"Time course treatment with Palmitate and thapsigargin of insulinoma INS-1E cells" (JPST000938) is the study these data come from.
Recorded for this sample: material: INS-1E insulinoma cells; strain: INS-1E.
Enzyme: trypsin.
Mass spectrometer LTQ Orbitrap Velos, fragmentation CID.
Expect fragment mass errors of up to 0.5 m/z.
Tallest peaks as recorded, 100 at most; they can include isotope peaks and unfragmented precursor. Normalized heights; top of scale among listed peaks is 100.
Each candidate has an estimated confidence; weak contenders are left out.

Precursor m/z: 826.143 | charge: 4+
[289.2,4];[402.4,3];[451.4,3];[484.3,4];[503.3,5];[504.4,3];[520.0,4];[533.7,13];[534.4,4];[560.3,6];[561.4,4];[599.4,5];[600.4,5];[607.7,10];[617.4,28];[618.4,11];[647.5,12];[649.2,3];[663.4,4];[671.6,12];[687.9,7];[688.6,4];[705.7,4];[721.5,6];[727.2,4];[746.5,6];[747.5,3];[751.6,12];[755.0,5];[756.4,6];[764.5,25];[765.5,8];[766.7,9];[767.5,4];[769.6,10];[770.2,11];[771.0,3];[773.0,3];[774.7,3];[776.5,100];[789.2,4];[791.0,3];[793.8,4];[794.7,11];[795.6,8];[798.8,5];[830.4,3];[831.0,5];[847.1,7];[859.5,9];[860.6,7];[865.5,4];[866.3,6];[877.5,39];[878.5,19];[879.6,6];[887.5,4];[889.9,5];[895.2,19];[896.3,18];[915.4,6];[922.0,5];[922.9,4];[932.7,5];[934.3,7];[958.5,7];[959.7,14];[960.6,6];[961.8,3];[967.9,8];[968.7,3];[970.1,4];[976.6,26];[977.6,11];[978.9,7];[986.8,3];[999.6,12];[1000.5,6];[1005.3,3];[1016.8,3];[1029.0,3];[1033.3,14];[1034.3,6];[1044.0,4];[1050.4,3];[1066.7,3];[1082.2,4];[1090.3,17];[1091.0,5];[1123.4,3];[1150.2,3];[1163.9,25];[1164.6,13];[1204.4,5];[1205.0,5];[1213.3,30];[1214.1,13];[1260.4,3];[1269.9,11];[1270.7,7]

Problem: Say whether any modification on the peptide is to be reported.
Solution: Yes, this peptide has an iTRAQ 8-plex tag on the N-terminus, carbamidomethylation on C9, oxidation on M14 and oxidation on M19.

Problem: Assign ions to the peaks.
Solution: 289.2 (y2 +NR), 503.3 (y4 +TL), 560.3 (y5 +G), 617.4 (y6 +G), 764.5 (y7 +M[Oxidation]), 877.5 (y8 +L), 976.6 (y9 +V), 1066.7 (b6), 607.7 (b7(2+) +F), 671.6 (b8(2+) +Q), 751.6 (b9(2+) +C[Carbamidomethyl]), 895.2 (b12(2+) +SAE), 959.7 (b13(2+) +E), 1033.3 (b14(2+) +M[Oxidation]), 1090.3 (b15(2+) +N), 1163.9 (b16(2+) +F), 1213.3 (b17(2+) +V), 1269.9 (b18(2+) +L), 599.4 (y6-18), 859.5 (y8-18), 618.4 (y6 13C), 765.5 (y7 13C), 878.5 (y8 13C), 977.6 (y9 13C)

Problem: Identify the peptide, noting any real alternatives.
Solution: [iTRAQ8plex]-DRYVEVFQC[Carbamidomethyl]SAEEM[Oxidation]NFVLM[Oxidation]GGTLNR
Conf.: 0.99

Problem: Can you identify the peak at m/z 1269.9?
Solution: Identity of m/z 1269.9: b18(2+) - the first 18 residues (DRYVEVFQCSAEEMNFVL), charge 2+.

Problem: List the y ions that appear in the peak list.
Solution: y2, y4, y5, y6, y7, y8 and y9.